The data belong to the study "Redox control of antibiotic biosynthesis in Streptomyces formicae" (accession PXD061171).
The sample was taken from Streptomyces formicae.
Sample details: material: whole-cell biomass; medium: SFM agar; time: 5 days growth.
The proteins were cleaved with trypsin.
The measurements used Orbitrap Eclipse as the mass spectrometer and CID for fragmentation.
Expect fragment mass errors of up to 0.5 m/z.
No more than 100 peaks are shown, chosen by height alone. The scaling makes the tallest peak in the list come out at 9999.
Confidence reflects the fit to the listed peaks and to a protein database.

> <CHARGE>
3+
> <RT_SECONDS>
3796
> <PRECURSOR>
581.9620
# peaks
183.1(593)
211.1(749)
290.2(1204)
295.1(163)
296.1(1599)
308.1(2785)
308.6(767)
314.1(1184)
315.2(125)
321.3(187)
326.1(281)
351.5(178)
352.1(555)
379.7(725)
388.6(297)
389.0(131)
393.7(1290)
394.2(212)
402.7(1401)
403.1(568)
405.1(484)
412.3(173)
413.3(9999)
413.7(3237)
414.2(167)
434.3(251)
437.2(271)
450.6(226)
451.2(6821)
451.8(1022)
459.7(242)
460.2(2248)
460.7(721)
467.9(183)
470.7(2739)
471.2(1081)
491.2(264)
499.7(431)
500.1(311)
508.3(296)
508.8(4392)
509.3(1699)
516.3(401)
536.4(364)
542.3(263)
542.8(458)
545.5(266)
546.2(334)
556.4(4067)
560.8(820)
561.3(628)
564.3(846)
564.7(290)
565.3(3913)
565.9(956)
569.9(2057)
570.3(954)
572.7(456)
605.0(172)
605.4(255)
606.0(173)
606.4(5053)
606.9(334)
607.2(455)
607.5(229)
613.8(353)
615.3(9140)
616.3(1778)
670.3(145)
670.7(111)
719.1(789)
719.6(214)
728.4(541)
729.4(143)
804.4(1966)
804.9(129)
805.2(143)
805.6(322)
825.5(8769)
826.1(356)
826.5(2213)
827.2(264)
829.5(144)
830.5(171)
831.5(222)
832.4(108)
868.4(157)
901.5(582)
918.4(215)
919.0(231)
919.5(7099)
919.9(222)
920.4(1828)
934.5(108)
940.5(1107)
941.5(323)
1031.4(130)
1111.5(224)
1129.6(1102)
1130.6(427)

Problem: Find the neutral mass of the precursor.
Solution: The expression (m/z − 1.00728) × 3 evaluates to 1742.864 Da.

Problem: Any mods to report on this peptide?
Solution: Yes, it is modified: a TMTpro tag on the N-terminus.

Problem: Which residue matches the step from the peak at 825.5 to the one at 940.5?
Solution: For a gap of 115.0, the match is aspartate (D), with residue mass 115.0.

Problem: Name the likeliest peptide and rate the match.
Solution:
  (+304.21)-EGDPTDPLPIDDR - firm

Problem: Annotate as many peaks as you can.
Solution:
* 290.2 = y2
* 405.1 = y3
* 615.3 = y5
* 308.1 = y5^2+
* 825.5 = y7
* 413.3 = y7^2+
* 940.5 = y8
* 470.7 = y8^2+
* 569.9 = y10^2+
* 434.3 = b1
* 606.4 = b3
* 804.4 = b5
* 919.5 = b6
* 460.2 = b6^2+
* 508.8 = b7^2+
* 1129.6 = b8
* 565.3 = b8^2+
* 613.8 = b9^2+
* 560.8 = y10-H2O^2+
* 451.2 = b6-H2O^2+
* 556.4 = b8-H2O^2+
* 616.3 = y5 M+1
* 941.5 = y8 M+1
* 1130.6 = b8 M+1